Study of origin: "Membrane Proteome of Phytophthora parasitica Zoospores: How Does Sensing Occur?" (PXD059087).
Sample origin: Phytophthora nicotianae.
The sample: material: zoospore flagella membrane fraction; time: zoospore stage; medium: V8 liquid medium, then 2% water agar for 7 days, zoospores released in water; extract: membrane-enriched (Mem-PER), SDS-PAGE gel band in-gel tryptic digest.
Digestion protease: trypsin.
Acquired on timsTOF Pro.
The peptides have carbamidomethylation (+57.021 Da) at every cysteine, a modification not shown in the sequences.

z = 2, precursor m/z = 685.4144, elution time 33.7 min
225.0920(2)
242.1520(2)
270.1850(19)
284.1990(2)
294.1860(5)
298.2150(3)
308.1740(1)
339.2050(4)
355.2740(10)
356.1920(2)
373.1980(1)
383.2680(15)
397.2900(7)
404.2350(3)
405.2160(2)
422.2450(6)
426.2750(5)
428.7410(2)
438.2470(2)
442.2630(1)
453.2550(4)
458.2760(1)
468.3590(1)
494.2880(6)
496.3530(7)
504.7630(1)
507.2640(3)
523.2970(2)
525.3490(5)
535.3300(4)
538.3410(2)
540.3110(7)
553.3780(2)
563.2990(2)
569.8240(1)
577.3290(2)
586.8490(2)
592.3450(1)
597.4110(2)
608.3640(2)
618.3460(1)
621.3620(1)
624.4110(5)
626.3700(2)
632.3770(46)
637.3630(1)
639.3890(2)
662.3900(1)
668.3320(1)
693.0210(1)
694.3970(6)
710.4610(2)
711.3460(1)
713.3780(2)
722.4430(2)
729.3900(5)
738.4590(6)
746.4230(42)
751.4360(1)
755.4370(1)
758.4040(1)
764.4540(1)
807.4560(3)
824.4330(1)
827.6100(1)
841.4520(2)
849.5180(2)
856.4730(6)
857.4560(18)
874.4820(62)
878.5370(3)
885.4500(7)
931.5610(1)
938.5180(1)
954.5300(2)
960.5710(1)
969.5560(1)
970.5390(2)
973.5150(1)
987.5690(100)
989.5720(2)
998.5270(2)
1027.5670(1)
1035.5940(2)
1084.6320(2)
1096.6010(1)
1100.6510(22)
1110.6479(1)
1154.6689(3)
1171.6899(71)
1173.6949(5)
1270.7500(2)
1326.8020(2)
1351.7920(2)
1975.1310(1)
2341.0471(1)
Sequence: VVAIIQNPLQFK (99%)
Molecular formula: C65H108N16O16
Theoretical neutral mass: 1368.8129 Da
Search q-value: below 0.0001
Order not fixed by the main ion series: F11-K12
Peak assignments:
- y2, 294.1860
- y3, 422.2450
- y4, 535.3300
- y5, 632.3770
- y6, 746.4230
- y7, 874.4820
- y8, 987.5690
- y8++, 494.2880
- y9, 1100.6510
- y10, 1171.6899
- y11, 1270.7500
- b3, 270.1850
- b4, 383.2680
- b5, 496.3530
- b6, 624.4110
- b7, 738.4590
- y3-H2O, 404.2350
- y3-NH3, 405.2160
- y6-NH3, 729.3900
- y7-NH3, 857.4560
- y8-NH3, 970.5390
- y10-NH3, 1154.6689
- b9-NH3, 931.5610
- a4, 355.2740
- a5, 468.3590
- a7, 710.4610
- internal IQ, 242.1520
- internal VAI, 284.1990
- internal AII, 298.2150
- internal PLQ, 339.2050
- internal AIIQ, 426.2750